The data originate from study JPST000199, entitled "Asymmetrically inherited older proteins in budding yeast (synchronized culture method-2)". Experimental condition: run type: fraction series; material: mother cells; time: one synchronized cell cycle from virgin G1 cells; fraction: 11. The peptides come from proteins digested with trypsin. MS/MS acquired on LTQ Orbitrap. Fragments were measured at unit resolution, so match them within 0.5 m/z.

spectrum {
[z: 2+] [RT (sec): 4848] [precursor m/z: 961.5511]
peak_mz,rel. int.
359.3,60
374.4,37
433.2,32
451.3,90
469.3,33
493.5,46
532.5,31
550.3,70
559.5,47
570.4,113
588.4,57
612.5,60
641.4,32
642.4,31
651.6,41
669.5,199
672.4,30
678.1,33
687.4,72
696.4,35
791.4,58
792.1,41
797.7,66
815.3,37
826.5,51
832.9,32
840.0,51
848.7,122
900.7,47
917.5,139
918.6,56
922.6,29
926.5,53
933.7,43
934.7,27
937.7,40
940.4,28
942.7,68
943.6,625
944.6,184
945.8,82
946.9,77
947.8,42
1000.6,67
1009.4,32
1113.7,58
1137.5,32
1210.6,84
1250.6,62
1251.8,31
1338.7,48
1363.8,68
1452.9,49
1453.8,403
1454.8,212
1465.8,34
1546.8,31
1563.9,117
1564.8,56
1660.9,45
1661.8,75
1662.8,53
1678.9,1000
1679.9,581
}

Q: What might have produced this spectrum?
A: IINKPNELSQILTVDPK, 99%

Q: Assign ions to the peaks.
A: 1678.9 [b15]; 1679.9 [b15 isotope]; 1453.8 [y13]; 1454.8 [y13 isotope]; 848.7 [y15++]; 1563.9 [b14]; 451.3 [b4-H2O]; 1661.8 [b15-NH3]; 1363.8 [b12]; 1000.6 [y9]; 1250.6 [b11]; 359.3 [y3]; 791.4 [b7-H2O]; 1113.7 [y10]; 1662.8 [b15-NH3 isotope]; 1338.7 [y12-H2O]; 1660.9 [b15-H2O]; 469.3 [b4]; 1251.8 [b11 isotope]; 1546.8 [b14-NH3]; 672.4 [y6]; 922.6 [b8]

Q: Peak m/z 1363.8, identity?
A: Ion b12 is the peak at m/z 1363.8: the first 12 residues (IINKPNELSQIL), charge 1+.

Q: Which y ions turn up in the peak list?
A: y3, y6, y9, y10, y13 and y15.

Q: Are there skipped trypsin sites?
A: No missed cleavages.

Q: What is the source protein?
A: DNA-directed RNA polymerase III subunit RPC3 (RPC82, P32349), residues 252 to 268.